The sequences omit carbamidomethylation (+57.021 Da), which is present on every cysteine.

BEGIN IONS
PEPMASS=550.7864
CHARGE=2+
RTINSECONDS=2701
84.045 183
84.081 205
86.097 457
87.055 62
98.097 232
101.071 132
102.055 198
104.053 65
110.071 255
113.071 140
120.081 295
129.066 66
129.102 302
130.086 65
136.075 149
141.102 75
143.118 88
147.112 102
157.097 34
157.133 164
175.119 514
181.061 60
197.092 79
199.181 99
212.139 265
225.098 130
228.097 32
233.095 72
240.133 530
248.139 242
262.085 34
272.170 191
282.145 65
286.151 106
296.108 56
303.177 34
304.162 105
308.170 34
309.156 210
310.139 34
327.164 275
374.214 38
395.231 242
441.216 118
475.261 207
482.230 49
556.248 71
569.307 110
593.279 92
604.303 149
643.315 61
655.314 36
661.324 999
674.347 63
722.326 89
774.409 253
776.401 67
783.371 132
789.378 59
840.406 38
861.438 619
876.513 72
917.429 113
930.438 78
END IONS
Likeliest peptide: (+26.02)-VNSLGETAQR, probable
Calculated monoisotopic mass: 1099.5622 Da; Cleavages seen: 8 of 9; From protein: Spectrin alpha chain, non-erythrocytic 1 (Sptan1, P16546); Species: Mus musculus; Neutral mass: 1099.558 Da
Matched peaks: 661.324: y6, 861.438: y8, 240.133: b2, 175.119: y1, 86.097: Imm-L/I, 327.164: b3, 212.139: a2, 774.409: y7, 98.097: a1, 309.156: b3-18, 475.261: y4, 102.055: Imm-E, 84.045: Imm-E-18, 604.303: y5, 101.071: Imm-Q, 286.151: y2-17, 87.055: Imm-N, 643.315: y6-18, 374.214: y3, 310.139: b3-17, 303.177: y2

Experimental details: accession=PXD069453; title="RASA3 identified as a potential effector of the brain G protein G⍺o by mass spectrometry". The sample material stems from Mus musculus. Digest: trypsin. Tandem mass spectra were obtained on Q Exactive Plus.